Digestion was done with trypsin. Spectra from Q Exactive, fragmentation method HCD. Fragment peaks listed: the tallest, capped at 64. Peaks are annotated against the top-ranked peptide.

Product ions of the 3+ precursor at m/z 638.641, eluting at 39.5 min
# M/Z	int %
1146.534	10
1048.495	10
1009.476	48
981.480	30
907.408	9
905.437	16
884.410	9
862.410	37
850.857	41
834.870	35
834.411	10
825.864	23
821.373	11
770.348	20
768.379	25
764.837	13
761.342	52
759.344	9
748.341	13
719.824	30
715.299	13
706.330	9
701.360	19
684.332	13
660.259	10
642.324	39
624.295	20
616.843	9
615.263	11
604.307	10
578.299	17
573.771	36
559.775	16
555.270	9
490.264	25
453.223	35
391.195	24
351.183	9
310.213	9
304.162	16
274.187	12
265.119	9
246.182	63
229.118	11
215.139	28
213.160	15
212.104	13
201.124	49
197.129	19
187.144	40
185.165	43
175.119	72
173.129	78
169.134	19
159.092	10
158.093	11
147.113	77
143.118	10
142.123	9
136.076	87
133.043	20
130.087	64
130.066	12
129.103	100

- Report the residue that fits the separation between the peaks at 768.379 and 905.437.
  A difference of 137.058 is observed; it matches histidine (H), residue mass 137.059.

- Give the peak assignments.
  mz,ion
129.103,y_1-H2O
130.087,y_1-NH3
136.076,imm(Y)
147.113,y_1
201.124,internal EV-CO
229.118,internal EV
246.182,y_2
265.119,internal YT
453.223,y_7^2+
555.270,y_9^2+
573.771,b_10^2+
642.324,b_6
719.824,b_12^2+
761.342,b_13-H2O^2+
768.379,y_6
770.348,b_13^2+
825.864,b_14-H2O^2+
834.411,a_8
834.870,b_14^2+
862.410,b_8
884.410,b_15^2+
905.437,y_7
981.480,a_9
1009.476,b_9
1146.534,b_10

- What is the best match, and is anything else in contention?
  GRELGEYGFHEYTEVK, 0.99